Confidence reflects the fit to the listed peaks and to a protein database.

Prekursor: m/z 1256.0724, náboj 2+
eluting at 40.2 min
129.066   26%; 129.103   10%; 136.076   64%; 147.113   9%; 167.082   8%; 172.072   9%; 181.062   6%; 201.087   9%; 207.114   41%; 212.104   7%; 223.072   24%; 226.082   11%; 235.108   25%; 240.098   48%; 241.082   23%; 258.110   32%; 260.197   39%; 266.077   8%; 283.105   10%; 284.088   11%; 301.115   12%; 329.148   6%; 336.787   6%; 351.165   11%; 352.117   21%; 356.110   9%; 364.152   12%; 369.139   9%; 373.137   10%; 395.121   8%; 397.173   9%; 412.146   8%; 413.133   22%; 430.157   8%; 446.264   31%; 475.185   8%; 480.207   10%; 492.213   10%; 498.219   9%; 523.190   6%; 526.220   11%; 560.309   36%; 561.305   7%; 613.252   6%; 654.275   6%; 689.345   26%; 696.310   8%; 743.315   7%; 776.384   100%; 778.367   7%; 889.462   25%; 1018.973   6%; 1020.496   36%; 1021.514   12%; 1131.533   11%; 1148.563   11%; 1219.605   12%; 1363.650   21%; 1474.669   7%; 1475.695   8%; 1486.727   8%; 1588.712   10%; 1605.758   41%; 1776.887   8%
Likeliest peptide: YAEQEN[+0.9840]GINQGSAQMLSENGELK - confident, 98%
Modifications: deamidation on N6; Chemical formula: C103H163N29O42S; Calculated mass: 2510.1231 Da; Share of listed intensity explained: 68%; Bond coverage: 15 of 22; Source protein: Ataxin-1 (ATXN1, P54253); Neutral mass: 2510.130 Da; Stretches of unproven order: Y1-A2, E5-I8, N9-Q10, G11-S12, G20-E21
Annotation: 129.103 (y1-H2O) | 136.076 (imm(Y)) | 147.113 (y1) | 172.072 (NG internal) | 201.087 (AE internal) | 207.114 (a2) | 235.108 (b2) | 240.098 (EQ-H2O internal) | 258.110 (EQ internal) | 260.197 (y2) | 283.105 (ENG-H2O internal) | 301.115 (ENG internal) | 329.148 (AEQ internal) | 364.152 (b3) | 373.137 (QEN[+0.9840] internal) | 430.157 (QEN[+0.9840]G internal) | 446.264 (y4) | 475.185 (b4-NH3) | 492.213 (b4) | 560.309 (y5) | 689.345 (y6) | 776.384 (y7) | 889.462 (y8) | 1020.496 (y9) | 1131.533 (y10-NH3) | 1148.563 (y10) | 1219.605 (y11) | 1363.650 (y13) | 1474.669 (y14-NH3) | 1588.712 (y15-NH3) | 1605.758 (y15)

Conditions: Origin (species): Homo sapiens. enzyme=trypsin. Which fragmentation method? HCD.